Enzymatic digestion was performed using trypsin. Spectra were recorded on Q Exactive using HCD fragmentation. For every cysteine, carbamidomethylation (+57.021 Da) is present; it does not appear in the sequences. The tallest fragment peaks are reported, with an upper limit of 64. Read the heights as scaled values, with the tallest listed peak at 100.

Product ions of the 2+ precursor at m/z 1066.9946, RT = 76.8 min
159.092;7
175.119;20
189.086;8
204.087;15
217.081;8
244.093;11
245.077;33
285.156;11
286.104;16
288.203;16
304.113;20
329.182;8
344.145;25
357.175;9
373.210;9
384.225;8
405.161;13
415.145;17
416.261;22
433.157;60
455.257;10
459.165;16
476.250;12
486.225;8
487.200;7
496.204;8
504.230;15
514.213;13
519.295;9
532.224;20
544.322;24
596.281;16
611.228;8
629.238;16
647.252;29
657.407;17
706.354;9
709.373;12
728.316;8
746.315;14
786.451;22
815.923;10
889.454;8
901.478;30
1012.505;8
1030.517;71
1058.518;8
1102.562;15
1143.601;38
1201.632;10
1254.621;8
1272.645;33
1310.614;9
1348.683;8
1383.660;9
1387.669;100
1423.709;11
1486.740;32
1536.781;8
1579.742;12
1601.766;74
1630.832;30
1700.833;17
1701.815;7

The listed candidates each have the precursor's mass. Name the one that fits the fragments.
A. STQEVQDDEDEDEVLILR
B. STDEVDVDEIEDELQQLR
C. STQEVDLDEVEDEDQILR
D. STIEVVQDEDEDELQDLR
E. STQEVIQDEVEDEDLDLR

The answer is B. b and y ions matched in the spectrum: 3 for A, 20 for B, 3 for C, 3 for D and 3 for E.

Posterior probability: 0.99
Annotated peaks: y(11) (1387.669), y(13) (1601.766), y(8) (1030.517), b(4) (433.157), y(9) (1143.601), internal-DE (245.077), y(10) (1272.645), y(12) (1486.740), y(7) (901.478), b(6) (647.252), internal-DEV (344.145), y(4) (544.322), y(3) (416.261), y(6) (786.451), y(1) (175.119), b(3) (304.113), b(5) (532.224), y(5) (657.407), y(14) (1700.833), b(4)-H2O (415.145), y(2) (288.203), b(3)-H2O (286.104), b(6)-H2O (629.238), a(5) (504.230), b(7) (746.315), b(5)-H2O (514.213), a(4) (405.161), y(10)-H2O (1254.621), y(8)-H2O (1012.505), b(2) (189.086), internal-TD (217.081), b(7)-H2O (728.316), internal-DEIE (487.200)